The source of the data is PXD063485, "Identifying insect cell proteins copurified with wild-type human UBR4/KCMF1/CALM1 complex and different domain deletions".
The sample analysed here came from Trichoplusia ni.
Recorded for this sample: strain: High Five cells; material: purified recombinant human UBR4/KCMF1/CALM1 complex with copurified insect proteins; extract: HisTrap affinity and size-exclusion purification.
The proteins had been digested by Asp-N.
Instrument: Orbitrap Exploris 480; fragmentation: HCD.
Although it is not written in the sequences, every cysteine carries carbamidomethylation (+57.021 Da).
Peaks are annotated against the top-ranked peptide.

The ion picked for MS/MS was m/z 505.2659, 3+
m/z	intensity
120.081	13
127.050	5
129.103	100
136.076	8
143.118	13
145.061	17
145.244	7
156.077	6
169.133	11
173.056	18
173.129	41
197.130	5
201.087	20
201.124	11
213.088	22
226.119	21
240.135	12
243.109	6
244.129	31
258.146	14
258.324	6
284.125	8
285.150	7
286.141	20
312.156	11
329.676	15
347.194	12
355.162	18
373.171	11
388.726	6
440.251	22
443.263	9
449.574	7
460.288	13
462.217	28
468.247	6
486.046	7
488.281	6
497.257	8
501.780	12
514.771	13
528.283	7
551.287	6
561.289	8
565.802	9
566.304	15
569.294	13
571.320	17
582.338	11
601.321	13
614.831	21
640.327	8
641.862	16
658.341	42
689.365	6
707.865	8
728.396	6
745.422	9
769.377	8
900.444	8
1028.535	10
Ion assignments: 145.061 [a2+], 173.056 [b2+], 201.087 [y2-H2O+], 258.146 [a3+], 286.141 [b3+], 312.156 [PVD internal], 329.676 [y6++], 347.194 [y3+], 355.162 [b4-H2O+], 373.171 [b4+], 440.251 [PVDK internal], 443.263 [SIKN internal], 462.217 [y4+], 468.247 [b5-H2O+], 514.771 [y9++], 561.289 [y5+], 569.294 [PVDKE internal], 571.320 [y10++], 614.831 [y11++], 640.327 [y6-H2O+], 658.341 [y6+], 728.396 [b7+], 769.377 [y7-NH3+], 900.444 [y8+], 1028.535 [y9+]
Match: DGLSIKNQPVDKEA
Probability correct: 99%
Calculated mass: 1512.7784 Da
Mass error: -1.7 ppm
Matched intensity: 43%
Species: Trichoplusia ni
Observed mass: 1512.776 Da
Residues whose order the peaks leave open: D1-G2, K12-A14